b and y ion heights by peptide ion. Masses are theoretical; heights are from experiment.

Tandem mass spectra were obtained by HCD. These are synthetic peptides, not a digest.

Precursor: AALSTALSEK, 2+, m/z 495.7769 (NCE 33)
'143.081' '31' = b2
'147.113' '21' = y1
'256.166' '9' = b3
'276.155' '8' = y2
'343.198' '5' = b4
'363.187' '37' = y3
'476.271' '21' = y4
'547.309' '24' = y5
'648.356' '40' = y6
'735.388' '100' = y7
'848.472' '37' = y8
'919.509' '7' = y9

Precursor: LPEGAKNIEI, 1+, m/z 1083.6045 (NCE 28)
'340.187' '9' = b3
'468.245' '27' = b5
'596.340' '69' = b6
'616.366' '30' = y5
'710.383' '51' = b7
'744.425' '29' = y7
'823.467' '100' = b8
'952.510' '79' = b9
'970.520' '31' = y9

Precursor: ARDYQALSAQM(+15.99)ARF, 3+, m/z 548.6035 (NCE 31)
'166.086' '3' = y1
'228.146' '1' = b2
'317.651' '18' = b5(2+)
'322.187' '6' = y2
'334.663' '7' = y5(2+)
'343.172' '3' = b3
'353.169' '18' = b6(2+)
'370.181' '5' = y6(2+)
'393.224' '12' = y3
'409.711' '4' = b7(2+)
'413.697' '5' = y7(2+)
'453.227' '9' = b8(2+)
'470.239' '2' = y8(2+)
'506.236' '7' = b4
'540.260' '22' = y4
'634.294' '34' = b5
'668.318' '32' = y5
'705.331' '100' = b6
'739.356' '23' = y6
'739.862' '3' = b13(2+)
'818.416' '22' = b7
'826.388' '65' = y7
'905.448' '7' = b8
'939.472' '7' = y8
'976.485' '3' = b9
'1010.509' '3' = y9

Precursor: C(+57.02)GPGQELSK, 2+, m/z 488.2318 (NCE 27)
'147.113' '17' = y1
'218.059' '50' = b2
'234.145' '21' = y2
'315.112' '5' = b3
'347.229' '10' = y3
'372.134' '5' = b4
'379.706' '100' = y7(2+)
'408.217' '10' = y8(2+)
'476.271' '12' = y4
'500.192' '2' = b5
'604.330' '7' = y5
'629.235' '2' = b6
'661.352' '19' = y6
'742.319' '5' = b7
'758.404' '98' = y7
'815.426' '26' = y8
'829.351' '5' = b8